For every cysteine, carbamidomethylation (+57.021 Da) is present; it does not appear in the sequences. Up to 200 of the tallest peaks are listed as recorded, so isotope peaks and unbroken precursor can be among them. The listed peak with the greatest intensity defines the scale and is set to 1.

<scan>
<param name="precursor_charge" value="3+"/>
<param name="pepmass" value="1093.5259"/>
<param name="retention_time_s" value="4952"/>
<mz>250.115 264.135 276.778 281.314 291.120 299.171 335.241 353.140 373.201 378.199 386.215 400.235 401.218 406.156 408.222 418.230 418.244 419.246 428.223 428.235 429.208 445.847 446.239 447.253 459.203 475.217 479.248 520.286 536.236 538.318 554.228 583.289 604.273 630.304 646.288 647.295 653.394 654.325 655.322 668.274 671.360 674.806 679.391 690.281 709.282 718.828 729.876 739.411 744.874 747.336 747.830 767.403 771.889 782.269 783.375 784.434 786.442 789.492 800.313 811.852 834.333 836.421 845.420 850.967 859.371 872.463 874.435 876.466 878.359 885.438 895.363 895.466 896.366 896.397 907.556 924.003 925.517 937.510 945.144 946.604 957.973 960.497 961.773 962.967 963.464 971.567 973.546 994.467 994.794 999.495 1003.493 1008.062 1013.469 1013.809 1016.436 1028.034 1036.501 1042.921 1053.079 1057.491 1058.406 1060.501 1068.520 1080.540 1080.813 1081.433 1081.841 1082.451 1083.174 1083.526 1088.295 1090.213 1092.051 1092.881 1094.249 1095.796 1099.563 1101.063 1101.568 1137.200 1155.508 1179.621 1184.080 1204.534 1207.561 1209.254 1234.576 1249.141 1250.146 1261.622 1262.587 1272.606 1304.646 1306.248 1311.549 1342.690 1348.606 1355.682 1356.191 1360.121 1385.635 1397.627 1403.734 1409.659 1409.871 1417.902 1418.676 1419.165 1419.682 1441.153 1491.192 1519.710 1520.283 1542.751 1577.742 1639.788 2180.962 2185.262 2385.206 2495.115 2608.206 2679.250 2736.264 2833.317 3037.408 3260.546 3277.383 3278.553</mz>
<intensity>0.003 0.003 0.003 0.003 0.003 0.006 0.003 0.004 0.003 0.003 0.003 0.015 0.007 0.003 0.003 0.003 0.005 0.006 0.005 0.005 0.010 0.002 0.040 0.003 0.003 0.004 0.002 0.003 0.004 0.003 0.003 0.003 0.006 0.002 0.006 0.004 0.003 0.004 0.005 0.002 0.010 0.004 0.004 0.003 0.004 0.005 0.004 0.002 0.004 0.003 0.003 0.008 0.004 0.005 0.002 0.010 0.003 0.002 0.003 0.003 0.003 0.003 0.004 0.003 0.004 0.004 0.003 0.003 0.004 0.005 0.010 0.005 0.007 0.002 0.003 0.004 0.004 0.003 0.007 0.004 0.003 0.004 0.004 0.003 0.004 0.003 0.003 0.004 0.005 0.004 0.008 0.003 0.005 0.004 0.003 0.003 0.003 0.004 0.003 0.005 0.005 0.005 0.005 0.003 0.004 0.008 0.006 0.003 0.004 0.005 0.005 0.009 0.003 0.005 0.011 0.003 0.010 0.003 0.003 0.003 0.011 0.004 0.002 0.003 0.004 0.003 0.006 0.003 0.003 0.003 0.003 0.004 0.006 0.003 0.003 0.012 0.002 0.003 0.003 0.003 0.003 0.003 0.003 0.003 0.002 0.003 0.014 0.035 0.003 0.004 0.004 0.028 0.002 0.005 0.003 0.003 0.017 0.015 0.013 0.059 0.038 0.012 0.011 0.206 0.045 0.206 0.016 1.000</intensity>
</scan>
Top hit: QLGFPGAISVKPGGQYGEGSGPIWLDDMNCK
Probability: 90%
Runners-up: none
Mods: only the fixed ones | Molecular formula: C145H220N38O45S2 | Error: +0.7 ppm | Cleavages seen: 12 of 30 | Order not shown by the fragments: Q1-L2, S9-S20, P22-I23, D26-K31
Fragment ions:
| m/z | ion |
|---|---|
| 895.363 | y7 |
| 1081.433 | y8 |
| 646.288 | y10++ |
| 1348.606 | y11 |
| 674.806 | y11++ |
| 2495.115 | y23 |
| 2608.206 | y24 |
| 2679.250 | y25 |
| 2736.264 | y26 |
| 2833.317 | y27 |
| 3037.408 | y29 |
| 299.171 | b3 |
| 446.239 | b4 |
| 784.434 | b8 |
| 1099.563 | b23++ |
| 1249.141 | b25++ |
| 1082.451 | y20-NH3++ |
| 1360.121 | y26-NH3++ |
| 429.208 | b4-NH3 |
| 583.289 | b6-NH3 |
| 654.325 | b7-NH3 |
| 767.403 | b8-NH3 |
| 885.438 | b18-NH3++ |
| 1184.080 | b24-NH3++ |
| 418.244 | a4 |
| 1639.788 | p++ |
| 3278.553 | p |
| 896.366 | y7 13C |

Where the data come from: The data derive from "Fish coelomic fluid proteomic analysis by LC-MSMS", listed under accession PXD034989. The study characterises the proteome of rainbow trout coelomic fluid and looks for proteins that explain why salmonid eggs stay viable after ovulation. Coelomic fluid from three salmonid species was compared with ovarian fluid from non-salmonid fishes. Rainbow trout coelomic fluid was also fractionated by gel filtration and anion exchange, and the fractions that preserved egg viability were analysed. The protease here was trypsin. For these measurements the instrument was timsTOF Pro.